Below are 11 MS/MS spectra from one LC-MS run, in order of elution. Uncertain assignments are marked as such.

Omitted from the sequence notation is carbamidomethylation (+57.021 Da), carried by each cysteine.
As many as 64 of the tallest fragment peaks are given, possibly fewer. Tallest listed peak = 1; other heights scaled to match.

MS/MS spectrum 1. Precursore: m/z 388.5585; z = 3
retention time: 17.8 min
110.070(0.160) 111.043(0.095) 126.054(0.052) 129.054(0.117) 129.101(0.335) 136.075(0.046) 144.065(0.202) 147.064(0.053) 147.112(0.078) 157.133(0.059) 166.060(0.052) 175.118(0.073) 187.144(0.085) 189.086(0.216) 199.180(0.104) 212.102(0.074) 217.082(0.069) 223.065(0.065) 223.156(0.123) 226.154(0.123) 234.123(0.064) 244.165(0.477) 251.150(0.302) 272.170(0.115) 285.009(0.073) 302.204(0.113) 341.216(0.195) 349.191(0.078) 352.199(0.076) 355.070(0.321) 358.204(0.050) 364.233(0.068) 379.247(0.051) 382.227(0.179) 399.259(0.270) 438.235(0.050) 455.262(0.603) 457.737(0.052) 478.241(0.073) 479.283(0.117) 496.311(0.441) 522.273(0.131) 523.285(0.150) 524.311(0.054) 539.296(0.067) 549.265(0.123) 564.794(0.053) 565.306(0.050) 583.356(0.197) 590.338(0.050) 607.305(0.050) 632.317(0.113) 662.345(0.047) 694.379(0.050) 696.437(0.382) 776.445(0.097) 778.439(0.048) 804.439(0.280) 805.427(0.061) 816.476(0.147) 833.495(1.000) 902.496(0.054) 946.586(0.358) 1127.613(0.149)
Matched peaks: 110.07 imm. H, 129.10 y1-H2O, 147.11 y1, 189.09 a2, 212.10 int. PN, 217.08 b2, 223.16 int. LH-CO, 226.15 y2-H2O, 244.17 y2, 251.15 int. LH, 352.20 int. TLH, 358.20 y3, 364.23 int. LHL, 379.25 int. HLK, 382.23 prec-H2O+++, 438.24 y4-NH3, 455.26 y4, 524.31 y9++, 583.36 y5, 696.44 y6, 816.48 y7-NH3, 833.50 y7, 946.59 y8
Call: DTLHLKPNPK picked at isotope +1
Reliability: secure, 99%
Formula: C52H87N15O15 | Bonds covered: 9 of 9

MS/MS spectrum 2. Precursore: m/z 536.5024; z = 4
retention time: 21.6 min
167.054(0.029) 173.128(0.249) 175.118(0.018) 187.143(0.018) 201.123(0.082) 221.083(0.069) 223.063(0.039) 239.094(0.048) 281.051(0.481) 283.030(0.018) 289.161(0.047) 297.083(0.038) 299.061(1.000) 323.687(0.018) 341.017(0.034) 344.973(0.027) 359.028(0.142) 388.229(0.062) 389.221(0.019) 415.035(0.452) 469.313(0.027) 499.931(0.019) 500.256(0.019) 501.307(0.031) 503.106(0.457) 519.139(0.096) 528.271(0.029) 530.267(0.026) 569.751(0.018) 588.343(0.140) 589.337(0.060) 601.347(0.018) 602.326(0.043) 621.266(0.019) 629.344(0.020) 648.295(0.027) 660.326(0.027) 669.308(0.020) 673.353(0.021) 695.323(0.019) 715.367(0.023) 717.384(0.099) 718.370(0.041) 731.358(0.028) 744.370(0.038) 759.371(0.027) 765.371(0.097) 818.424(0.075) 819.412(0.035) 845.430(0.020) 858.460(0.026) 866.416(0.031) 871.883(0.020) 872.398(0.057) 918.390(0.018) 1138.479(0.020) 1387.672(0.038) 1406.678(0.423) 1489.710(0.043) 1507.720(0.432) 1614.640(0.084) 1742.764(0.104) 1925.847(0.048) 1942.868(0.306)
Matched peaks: 173.13 a2, 175.12 y1, 201.12 b2, 289.16 y2, 648.30 y16+++, 669.31 y5, 871.88 y14++, 1614.64 y13, 1742.76 y14, 1925.85 y16-NH3, 1942.87 y16
Call: SISLKEEDTDVEQHQN(deam)NR
Reliability: outside chance, 20%
Could also be: SISLKEEDTDVEQHQ(deam)NNR (outside chance, 10%); something else (favoured, 70%)
These differ only in where the modification sits.

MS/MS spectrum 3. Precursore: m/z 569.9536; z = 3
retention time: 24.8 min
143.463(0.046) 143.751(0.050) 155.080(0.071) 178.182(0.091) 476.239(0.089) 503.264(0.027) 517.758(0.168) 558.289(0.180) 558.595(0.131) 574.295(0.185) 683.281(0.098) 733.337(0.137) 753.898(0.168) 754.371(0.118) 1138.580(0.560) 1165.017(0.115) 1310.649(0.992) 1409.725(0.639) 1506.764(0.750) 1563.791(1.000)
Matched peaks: 155.08 int. GP, 476.24 y4, 517.76 y9++, 574.30 y10++, 753.90 y13++, 1310.65 y11, 1409.73 y12, 1506.76 y13, 1563.79 y14
Call: GSGPVYIHGHNIKDDV
Reliability: probable, 90%
Formula: C75H114N22O24 | Bonds covered: 7 of 15

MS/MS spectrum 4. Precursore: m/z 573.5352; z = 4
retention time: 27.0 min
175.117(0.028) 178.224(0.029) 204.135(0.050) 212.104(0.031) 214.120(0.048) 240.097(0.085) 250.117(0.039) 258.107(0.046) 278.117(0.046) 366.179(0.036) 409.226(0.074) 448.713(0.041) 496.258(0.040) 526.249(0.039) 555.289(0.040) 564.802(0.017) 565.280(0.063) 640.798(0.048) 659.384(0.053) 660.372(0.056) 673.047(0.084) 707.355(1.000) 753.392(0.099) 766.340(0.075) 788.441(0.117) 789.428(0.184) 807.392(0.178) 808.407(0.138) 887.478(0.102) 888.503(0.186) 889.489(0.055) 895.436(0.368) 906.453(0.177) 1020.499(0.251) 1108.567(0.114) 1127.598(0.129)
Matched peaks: 175.12 y1, 409.23 y3, 496.26 y4, 640.80 b13-NH3++, 707.36 y6, 807.39 b8, 808.41 y7, 895.44 y8, 906.45 b9, 1020.50 b10, 1108.57 y11
Call: SGVPHTVEVNYGGVSTPNSPHR
Reliability: probable, 90%
Formula: C98H151N31O33 | Bonds covered: 10 of 21

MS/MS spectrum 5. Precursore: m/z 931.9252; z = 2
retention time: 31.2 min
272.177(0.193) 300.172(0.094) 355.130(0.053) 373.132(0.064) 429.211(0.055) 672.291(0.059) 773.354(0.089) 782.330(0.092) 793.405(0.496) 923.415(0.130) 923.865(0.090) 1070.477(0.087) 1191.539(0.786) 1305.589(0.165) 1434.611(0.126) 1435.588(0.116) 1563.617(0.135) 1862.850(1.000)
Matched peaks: 272.18 a2, 300.17 b2, 373.13 int. EQ(deam)N, 429.21 b3, 672.29 b5, 782.33 y13++, 793.41 y6, 923.42 prec-NH3++, 1191.54 y10, 1305.59 y11, 1434.61 y12
Call: WLEQ(deam)NPDADPEEYKK
Reliability: favoured, 80%
Could also be: WLEQN(deam)PDADPEEYKK (outside chance, 10%)
These differ only in where the modification sits.

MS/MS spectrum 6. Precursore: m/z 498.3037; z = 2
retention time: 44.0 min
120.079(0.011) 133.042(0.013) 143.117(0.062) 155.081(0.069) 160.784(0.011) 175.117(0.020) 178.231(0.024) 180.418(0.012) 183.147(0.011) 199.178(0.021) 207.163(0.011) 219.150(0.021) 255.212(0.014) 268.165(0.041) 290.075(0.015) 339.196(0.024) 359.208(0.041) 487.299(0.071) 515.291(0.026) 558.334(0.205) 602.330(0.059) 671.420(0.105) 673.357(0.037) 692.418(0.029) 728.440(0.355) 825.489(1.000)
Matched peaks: 143.12 a2, 155.08 int. PG, 175.12 y1, 268.17 b3, 487.30 y4, 558.33 y5, 671.42 y6, 728.44 y7, 825.49 y8
Call: GLPGLAAQIR
Reliability: secure, 99%
Formula: C44H78N14O12 | Bonds covered: 6 of 9

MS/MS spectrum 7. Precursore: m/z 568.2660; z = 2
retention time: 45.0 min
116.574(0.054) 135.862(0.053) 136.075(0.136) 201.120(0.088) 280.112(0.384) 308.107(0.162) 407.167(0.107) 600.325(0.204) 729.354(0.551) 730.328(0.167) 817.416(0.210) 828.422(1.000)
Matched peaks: 136.08 imm. Y, 280.11 a2, 308.11 b2, 407.17 b3, 600.33 y4, 729.35 y5, 828.42 y6
Call: CFVEYYVR
Reliability: favoured, 70%
Could also be: something else (outside chance, 30%)

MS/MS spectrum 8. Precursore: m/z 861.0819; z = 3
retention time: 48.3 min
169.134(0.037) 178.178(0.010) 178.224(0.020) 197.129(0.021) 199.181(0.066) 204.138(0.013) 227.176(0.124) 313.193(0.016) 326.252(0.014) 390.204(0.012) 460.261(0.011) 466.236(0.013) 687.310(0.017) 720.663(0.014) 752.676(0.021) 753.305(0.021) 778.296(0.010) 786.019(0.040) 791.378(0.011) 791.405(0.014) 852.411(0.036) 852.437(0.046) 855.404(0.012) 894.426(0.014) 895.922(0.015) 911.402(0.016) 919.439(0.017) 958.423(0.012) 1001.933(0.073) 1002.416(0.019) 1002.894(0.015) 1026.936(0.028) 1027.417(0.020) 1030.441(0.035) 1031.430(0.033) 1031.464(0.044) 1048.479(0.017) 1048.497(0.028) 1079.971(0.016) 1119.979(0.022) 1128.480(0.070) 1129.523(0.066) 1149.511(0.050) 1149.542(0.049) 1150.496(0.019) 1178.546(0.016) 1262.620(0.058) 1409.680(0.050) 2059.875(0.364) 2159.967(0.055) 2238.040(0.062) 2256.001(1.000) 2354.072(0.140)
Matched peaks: 169.13 int. VP-CO, 197.13 int. VP, 199.18 a2, 204.14 y2, 227.18 b2, 390.20 y4, 752.68 y21+++, 855.40 prec-NH3+++, 911.40 y8, 1001.93 y18++, 1030.44 y19++, 1079.97 y20++, 1119.98 y21-NH3++, 1128.48 y21++, 1149.51 y10-H2O, 1150.50 y10-NH3, 2059.88 y19, 2256.00 y21
Call: LIVPVGPDGGSQYMQQYDKDAN(deam)GK
Reliability: probable, 85%
Could also be: something else (outside chance, 15%)
Formula: C112H173N29O39S | Bonds covered: 8 of 23

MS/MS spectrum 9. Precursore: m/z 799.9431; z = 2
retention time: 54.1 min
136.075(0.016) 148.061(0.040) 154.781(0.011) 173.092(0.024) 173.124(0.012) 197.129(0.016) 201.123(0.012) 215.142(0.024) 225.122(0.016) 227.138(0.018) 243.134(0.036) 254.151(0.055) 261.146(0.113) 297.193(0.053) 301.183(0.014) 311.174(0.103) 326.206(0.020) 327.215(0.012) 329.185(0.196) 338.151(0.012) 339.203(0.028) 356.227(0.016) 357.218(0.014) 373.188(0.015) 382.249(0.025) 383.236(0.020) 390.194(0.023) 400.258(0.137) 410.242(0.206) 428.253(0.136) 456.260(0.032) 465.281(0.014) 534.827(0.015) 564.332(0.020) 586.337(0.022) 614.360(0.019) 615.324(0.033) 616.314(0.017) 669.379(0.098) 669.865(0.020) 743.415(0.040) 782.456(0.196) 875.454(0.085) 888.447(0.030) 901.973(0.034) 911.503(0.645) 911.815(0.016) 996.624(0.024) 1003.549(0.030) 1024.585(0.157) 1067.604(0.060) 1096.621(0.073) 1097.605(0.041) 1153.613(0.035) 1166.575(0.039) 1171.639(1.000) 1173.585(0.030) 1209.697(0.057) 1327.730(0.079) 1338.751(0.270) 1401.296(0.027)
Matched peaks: 148.06 y1, 173.09 b2, 197.13 int. VP, 201.12 int. TV, 243.13 y2-H2O, 254.15 b3-H2O, 261.15 y2, 297.19 int. PAK, 311.17 b4-H2O, 329.19 b4, 373.19 int. PAGF, 390.19 y3, 400.26 a5, 410.24 b5-H2O, 428.25 b5, 465.28 int. PAKPA, 875.45 y8, 1003.55 y9, 1096.62 b12, 1153.61 y11-H2O, 1171.64 y11, 1209.70 b13, 1327.73 y13, 1338.75 b14
Call: ATVGVPAKPAGFIEIQ(deam)
Reliability: secure, 99%
Formula: C74H119N17O22 | Bonds covered: 10 of 15

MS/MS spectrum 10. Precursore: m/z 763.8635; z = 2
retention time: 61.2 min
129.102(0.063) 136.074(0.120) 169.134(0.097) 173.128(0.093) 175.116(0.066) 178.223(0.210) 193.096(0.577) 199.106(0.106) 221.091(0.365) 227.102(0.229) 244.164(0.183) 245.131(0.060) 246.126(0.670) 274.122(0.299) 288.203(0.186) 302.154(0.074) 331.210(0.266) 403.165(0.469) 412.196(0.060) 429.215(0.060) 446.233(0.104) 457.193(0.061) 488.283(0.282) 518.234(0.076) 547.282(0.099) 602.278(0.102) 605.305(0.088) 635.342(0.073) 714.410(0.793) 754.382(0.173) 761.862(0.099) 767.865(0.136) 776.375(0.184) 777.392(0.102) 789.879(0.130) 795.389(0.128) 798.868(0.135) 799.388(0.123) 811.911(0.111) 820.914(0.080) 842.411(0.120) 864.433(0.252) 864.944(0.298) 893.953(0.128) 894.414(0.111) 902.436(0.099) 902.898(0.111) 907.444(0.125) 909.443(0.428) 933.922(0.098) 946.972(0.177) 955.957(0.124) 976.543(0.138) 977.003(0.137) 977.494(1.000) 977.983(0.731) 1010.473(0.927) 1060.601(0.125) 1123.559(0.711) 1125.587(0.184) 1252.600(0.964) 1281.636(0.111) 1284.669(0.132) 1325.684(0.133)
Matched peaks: 129.10 y1-H2O, 244.16 y2, 246.13 a2, 274.12 b2, 403.17 b3, 488.28 y4, 795.39 y6, 1010.47 y8, 1123.56 y9, 1252.60 y10
Call: CLEITNCFPFPK picked at isotope +1
Reliability: secure, 99%
Formula: C69H104N16O19S2 | Bonds covered: 6 of 11

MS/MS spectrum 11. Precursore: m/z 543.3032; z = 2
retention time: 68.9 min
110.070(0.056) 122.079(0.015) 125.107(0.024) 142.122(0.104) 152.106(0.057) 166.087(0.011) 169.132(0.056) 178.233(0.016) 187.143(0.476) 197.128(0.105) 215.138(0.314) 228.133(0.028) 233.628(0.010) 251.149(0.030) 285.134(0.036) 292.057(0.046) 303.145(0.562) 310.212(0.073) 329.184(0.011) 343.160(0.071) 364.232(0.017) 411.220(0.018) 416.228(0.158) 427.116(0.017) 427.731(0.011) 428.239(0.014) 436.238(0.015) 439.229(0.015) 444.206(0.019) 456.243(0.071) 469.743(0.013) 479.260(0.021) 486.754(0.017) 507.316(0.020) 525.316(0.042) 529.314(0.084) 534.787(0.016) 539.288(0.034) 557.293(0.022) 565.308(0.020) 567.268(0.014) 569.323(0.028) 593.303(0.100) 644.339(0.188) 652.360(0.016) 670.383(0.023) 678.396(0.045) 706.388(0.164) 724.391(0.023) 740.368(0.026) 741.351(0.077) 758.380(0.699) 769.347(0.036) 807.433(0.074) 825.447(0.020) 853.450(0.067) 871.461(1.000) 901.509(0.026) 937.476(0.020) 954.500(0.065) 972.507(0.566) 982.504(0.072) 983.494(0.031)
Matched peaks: 110.07 imm. H, 166.09 y1, 187.14 a2, 197.13 b2-H2O, 215.14 b2, 228.13 int. LN, 251.15 int. LH, 285.13 y2-H2O, 303.15 y2, 310.21 b3-H2O, 329.18 int. TLN, 343.16 int. LND, 364.23 int. LLH, 416.23 y3, 427.73 y7-NH3++, 436.24 y7++, 444.21 int. TLND, 456.24 int. LNDL, 479.26 int. DLLH, 486.75 y8++, 529.31 y4, 534.79 prec-NH3++, 539.29 b5-H2O, 557.29 b5, 644.34 y5, 652.36 b6-H2O, 670.38 b6, 740.37 y6-H2O, 741.35 y6-NH3, 758.38 y6, 853.45 y7-H2O, 871.46 y7, 954.50 y8-H2O, 972.51 y8
Call: LTLNDLLHF
Reliability: secure, 99%
Formula: C51H80N12O14 | Bonds covered: 8 of 8

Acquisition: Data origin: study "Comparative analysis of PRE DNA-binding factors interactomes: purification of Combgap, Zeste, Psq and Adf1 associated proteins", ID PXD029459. The sample was sourced from Drosophila melanogaster. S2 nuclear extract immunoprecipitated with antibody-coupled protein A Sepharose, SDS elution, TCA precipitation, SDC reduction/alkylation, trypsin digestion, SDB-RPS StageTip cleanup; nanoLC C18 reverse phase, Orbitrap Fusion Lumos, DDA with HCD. Conditions of this sample: strain: S2 cells; material: nuclear extract; extract: immunoprecipitation eluate. Peptides were produced with trypsin as the protease. Source instrument: Orbitrap Fusion Lumos.